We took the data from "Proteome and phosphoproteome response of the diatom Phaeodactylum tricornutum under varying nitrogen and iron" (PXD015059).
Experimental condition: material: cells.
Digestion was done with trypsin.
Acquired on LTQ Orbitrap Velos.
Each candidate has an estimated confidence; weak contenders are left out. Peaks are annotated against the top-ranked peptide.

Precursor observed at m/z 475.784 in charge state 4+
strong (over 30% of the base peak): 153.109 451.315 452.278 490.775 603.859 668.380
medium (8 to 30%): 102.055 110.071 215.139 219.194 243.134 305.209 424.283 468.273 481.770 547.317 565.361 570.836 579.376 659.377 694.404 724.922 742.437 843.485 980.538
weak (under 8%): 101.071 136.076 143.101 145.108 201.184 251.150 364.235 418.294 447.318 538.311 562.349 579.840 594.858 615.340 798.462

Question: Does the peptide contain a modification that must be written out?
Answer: Yes. Mods: an iTRAQ 8-plex tag on the N-terminus and an iTRAQ 8-plex tag on K10.

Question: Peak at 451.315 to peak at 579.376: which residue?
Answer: Observed difference: 128.061. Matching residue: glutamine (Q). Residue mass: 128.059.

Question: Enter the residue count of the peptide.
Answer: Length: 10 residues.

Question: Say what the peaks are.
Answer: y1 +K(itraq8) = 451.315, y2 +Q = 579.376, y3 +Y = 742.437, y4 +T = 843.485, y5 +H = 980.538, y5++ = 490.775, y6++ +L = 547.317, y7++ +I = 603.859, y8++ +E = 668.380, y9++ +L = 724.922, b1 +(itraq8)-F = 452.278, b2 +L = 565.361, b3 +E = 694.404, b7++ = 579.840, y2-NH3 = 562.349, y5-H2O++ = 481.770, y6-H2O++ = 538.311, y7-H2O++ = 594.858, y8-H2O++ = 659.377, b7-H2O++ = 570.836, a1 = 424.283, int(LE-CO) = 215.139, int(LE) = 243.134, int(LH) = 251.150, int(ILH) = 364.235, imm Q = 101.071, imm E = 102.055, imm H = 110.071, imm Y = 136.076, intact tag = 305.209

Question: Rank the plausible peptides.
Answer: (itraq8)-FLEILHTYQK(itraq8) [99%]

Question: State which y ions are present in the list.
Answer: y1, y2, y3, y4, y5, y6, y7, y8 and y9.

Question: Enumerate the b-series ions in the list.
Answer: b1, b2, b3 and b7.

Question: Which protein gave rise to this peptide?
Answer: Uncharacterized protein (PTTT1_LOCUS8551, A0A8J9S0A7), residues 31 to 40.

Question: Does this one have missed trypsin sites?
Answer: No missed sites.